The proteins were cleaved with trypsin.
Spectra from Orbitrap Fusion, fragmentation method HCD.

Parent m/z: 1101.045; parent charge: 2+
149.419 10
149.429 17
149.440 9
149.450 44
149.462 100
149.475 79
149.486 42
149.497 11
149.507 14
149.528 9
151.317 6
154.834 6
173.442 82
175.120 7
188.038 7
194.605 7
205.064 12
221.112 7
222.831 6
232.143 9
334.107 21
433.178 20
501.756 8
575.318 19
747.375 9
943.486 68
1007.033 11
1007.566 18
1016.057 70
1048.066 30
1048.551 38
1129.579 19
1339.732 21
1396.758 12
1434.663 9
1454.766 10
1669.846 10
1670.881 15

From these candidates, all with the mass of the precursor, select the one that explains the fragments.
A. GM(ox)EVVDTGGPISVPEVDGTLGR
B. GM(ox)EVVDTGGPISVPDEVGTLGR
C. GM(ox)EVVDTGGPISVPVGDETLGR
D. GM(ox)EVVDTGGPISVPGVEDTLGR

Option C: GM(ox)EVVDTGGPISVPVGDETLGR. Totals of matched b and y ions: 10 for A, 10 for B, 12 for C and 10 for D.

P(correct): 99%
Matched peaks: 175.120 y1; 232.143 y2; 575.318 y5; 747.375 y7; 943.486 y9; 1129.579 y11; 1339.732 y13; 1396.758 y14; 1669.846 y17; 205.064 b2; 334.107 b3; 433.178 b4